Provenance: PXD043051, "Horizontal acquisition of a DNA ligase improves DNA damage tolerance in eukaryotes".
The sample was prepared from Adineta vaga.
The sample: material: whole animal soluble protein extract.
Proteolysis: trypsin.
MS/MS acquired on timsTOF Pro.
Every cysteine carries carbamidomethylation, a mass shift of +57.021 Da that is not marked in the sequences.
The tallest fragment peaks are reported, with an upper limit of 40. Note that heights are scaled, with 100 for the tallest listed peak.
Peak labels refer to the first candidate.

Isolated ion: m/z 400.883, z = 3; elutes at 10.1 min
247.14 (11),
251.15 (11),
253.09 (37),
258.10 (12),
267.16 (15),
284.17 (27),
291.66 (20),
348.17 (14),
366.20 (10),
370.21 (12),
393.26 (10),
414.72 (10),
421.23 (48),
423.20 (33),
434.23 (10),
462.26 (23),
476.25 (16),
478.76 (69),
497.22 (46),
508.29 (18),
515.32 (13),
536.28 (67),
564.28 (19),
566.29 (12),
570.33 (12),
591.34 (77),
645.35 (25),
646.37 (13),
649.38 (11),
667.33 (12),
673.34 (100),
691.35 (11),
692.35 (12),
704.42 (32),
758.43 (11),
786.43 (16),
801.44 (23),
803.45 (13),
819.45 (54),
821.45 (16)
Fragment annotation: 284.17: y(2) | 421.23: y(3) | 591.34: y(5) | 704.42: y(6) | 819.45: y(7) | 478.76: y(8) 2+ | 497.22: b(4) | 667.33: b(6) | 801.44: y(7)-H2O | 423.20: int HDIG
Ranked matches: {"MLHDIGLHHK": "very strong"}
Chemical formula: C53H85N17O13S | Calculated mass: 1199.6233 Da | Intensity explained: 42% | Bonds covered: 7 of 9 | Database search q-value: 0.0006 | Measured neutral mass: 1199.627 Da